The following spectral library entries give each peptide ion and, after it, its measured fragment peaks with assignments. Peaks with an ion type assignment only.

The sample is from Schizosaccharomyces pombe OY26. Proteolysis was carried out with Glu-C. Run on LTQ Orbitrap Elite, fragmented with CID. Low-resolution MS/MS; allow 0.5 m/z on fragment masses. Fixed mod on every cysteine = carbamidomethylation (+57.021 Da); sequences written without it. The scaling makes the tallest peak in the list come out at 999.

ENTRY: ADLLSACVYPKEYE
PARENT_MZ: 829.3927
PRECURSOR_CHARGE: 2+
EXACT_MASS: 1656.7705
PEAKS
MZ:300.23, rel:47, ion:b3; MZ:311.12, rel:30, ion:y2; MZ:413.21, rel:51, ion:b4; MZ:440.27, rel:36, ion:y3; MZ:482.43, rel:37, ion:b5-H2O; MZ:500.24, rel:54, ion:b5;
MZ:568.20, rel:127, ion:y4; MZ:569.24, rel:31, ion:y4 isotope; MZ:571.31, rel:44, ion:b6; MZ:647.33, rel:34, ion:y5-H2O; MZ:665.32, rel:999, ion:y5; MZ:666.31, rel:267, ion:y5 isotope;
MZ:731.41, rel:32, ion:b7; MZ:927.50, rel:135, ion:y7; MZ:928.60, rel:70, ion:y7 isotope; MZ:975.49, rel:176, ion:b9-H2O; MZ:993.53, rel:340, ion:b9; MZ:994.48, rel:99, ion:b9 isotope;
MZ:1087.45, rel:186, ion:y8; MZ:1088.47, rel:78, ion:y8 isotope; MZ:1158.54, rel:104, ion:y9; MZ:1159.56, rel:34, ion:y9 isotope; MZ:1245.69, rel:188, ion:y10; MZ:1347.71, rel:141, ion:b12;
MZ:1348.70, rel:62, ion:b12 isotope; MZ:1510.87, rel:31, ion:b13; MZ:1511.93, rel:19, ion:b13 isotope
END
Match confidence: 99%

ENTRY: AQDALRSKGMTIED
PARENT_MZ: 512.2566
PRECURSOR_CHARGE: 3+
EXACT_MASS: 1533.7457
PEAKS
MZ:199.97, rel:64, ion:b2; MZ:245.02, rel:165, ion:y2-H2O; MZ:315.21, rel:30, ion:b3; MZ:386.15, rel:20, ion:b4; MZ:468.02, rel:192, ion:b13 3+; MZ:477.37, rel:28, ion:y4;
MZ:580.41, rel:107, ion:b11 2+; MZ:601.81, rel:98, ion:y11-H2O 2+; MZ:628.06, rel:178, ion:b12-H2O 2+; MZ:637.01, rel:801, ion:b12 2+; MZ:659.55, rel:114, ion:y12-H2O 2+; MZ:668.52, rel:846, ion:y12 2+;
MZ:701.60, rel:999, ion:b13 2+
END
Match confidence: 99%